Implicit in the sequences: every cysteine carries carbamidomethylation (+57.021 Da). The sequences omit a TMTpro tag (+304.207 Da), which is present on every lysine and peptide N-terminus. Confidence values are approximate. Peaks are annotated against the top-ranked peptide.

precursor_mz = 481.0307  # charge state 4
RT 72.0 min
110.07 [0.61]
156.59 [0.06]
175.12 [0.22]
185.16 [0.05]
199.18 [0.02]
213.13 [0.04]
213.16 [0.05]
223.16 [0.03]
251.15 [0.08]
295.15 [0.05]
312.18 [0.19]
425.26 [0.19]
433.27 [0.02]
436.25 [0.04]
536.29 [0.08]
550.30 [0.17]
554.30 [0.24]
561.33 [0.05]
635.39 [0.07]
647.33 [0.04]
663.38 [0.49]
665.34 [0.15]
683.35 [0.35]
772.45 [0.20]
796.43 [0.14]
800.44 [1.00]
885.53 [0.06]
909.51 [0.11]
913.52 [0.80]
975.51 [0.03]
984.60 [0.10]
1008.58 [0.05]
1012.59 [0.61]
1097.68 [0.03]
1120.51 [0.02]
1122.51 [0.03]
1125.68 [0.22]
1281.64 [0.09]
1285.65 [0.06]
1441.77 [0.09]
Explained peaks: 175.12 [y1 +R], 312.18 [y2 +H], 156.59 [y2^2], 425.26 [y3 +L], 213.13 [y3^2], 554.30 [y4 +E], 683.35 [y5 +E], 796.43 [y6 +I], 909.51 [y7 +L], 1008.58 [y8 +V], 561.33 [y9^2 +L], 436.25 [b1 +M], 550.30 [b2 +N], 663.38 [b3 +L], 800.44 [b4 +H], 913.52 [b5 +L], 1012.59 [b6 +V], 1125.68 [b7 +L], 295.15 [y2-17], 536.29 [y4-18], 665.34 [y5-18], 635.39 [a3], 772.45 [a4], 885.53 [a5], 984.60 [a6], 1097.68 [a7], 185.16 [int. LV-28], 213.16 [int. LV], 110.07 [imm(H)]
Peptide matches:
1. MNLHLVLIEELHR	high
Modifications: only the fixed ones; Calculated monoisotopic mass: 1920.0940 Da; Precursor mass error: -0.1 ppm; Intensity explained: 93%; Protein: Exocyst complex component 4 (Exoc4, Q62824); Protein's organism: Rattus norvegicus

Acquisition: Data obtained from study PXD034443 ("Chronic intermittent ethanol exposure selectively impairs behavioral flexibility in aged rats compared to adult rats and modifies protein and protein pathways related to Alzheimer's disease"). This sample is of Rattus norvegicus origin. Protease: trypsin. Source instrument: Q Exactive HF.